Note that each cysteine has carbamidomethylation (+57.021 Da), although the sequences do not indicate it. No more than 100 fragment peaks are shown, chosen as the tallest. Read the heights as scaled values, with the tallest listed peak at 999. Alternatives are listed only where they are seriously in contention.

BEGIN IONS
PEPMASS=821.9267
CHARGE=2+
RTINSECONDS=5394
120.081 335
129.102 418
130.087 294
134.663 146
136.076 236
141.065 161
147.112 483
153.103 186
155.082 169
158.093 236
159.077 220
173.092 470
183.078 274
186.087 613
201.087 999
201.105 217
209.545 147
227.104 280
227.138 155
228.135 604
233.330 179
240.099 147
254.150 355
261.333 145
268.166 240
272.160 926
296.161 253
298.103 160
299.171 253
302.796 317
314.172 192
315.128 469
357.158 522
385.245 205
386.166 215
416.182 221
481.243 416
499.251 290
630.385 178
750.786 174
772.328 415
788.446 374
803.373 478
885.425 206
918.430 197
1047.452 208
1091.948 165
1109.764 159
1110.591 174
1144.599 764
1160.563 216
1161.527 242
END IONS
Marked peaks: 201.087: b2, 1144.599: y11, 357.158: int. PMQ, 147.112: y1, 173.092: a2, 129.102: y1-H2O, 481.243: b5-H2O, 788.446: y8, 130.087: y1-NH3, 499.251: b5, 183.078: b2-H2O, 299.171: int. AIN, 296.161: b3-H2O, 314.172: b3, 630.385: y6
Peptide: EAINAPMQGTAADIIK
Certainty: 0.90
Other candidates: none
PTMs: none; Calculated mass: 1641.8396 Da; Precursor error: -0.5 ppm; Share of listed intensity explained: 38%; Bonds covered: 6 of 15; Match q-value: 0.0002
Probably co-isolated: SAILVLEDGTEFHGR (2+, m/z 822.42): 159.077: b2, 272.160: b3, 385.245: b4, 803.373: y7, 1047.452: y9

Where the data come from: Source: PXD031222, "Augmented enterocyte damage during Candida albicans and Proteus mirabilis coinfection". The study's record names Candida albicans and Proteus mirabilis HI4320. Sample details: strain: HI4320; medium: KBM cell culture medium; treatment: none (unconditioned medium); time: 5 h. Protein cleavage by trypsin. Tandem mass spectra were obtained on Q Exactive HF.